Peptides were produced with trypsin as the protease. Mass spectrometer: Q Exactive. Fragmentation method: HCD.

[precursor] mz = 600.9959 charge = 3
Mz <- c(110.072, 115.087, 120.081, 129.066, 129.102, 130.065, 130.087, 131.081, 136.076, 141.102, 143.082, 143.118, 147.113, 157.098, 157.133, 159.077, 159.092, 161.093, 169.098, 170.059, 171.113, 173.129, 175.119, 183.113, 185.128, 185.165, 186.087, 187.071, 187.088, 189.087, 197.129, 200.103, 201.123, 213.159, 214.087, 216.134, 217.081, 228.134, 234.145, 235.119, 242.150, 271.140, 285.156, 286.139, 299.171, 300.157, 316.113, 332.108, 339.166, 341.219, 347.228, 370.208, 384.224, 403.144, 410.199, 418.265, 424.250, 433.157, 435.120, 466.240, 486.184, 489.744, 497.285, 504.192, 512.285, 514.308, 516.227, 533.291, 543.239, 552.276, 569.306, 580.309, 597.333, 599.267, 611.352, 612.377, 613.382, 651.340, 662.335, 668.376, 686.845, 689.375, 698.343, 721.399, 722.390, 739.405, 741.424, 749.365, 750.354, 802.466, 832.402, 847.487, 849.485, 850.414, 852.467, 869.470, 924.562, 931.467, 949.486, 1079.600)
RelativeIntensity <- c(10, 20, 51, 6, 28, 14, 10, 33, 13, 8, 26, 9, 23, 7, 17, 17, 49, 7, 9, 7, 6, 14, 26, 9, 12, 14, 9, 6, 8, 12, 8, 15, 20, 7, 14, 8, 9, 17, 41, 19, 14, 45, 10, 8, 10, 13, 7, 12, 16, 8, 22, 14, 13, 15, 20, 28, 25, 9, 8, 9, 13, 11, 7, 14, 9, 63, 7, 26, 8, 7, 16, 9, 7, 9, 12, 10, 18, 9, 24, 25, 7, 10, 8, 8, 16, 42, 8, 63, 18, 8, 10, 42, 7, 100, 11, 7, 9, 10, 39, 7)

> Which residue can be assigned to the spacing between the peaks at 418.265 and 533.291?
The gap comes to 115.026. The residue that fits is aspartate (D), residue mass 115.027.

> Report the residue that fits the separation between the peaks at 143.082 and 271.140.
It works out to 128.058, which fits glutamine (Q) (residue mass 128.059).

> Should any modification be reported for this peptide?
No, nothing to report.

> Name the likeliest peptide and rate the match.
{"AAQLQGVAIVTSEDALSK": "99%"}

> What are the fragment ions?
a2 at 115.087, y1-H2O at 129.102, y1-NH3 at 130.087, b2 at 143.082, y1 at 147.113, y4-NH3 2+ at 201.123, y2-H2O at 216.134, int. GVA at 228.134, y2 at 234.145, b3 at 271.140, int. QGV at 285.156, int. LQG at 299.171, int. DAL at 300.157, int. EDA at 316.113, int. SED at 332.108, int. GVAI at 341.219, y3 at 347.228, int. QLQ at 370.208, b4 at 384.224, int. SEDA at 403.144, y4 at 418.265, int. TSED at 433.157, y9-H2O 2+ at 466.240, b5 at 512.285, y5 at 533.291, b6-NH3 at 552.276, b6 at 569.306, b7-NH3 at 651.340, y6 at 662.335, b7 at 668.376, b8-H2O at 721.399, b8-NH3 at 722.390, b8 at 739.405, y7 at 749.365, y8-H2O at 832.402, y8 at 850.414, y9-H2O at 931.467, y9 at 949.486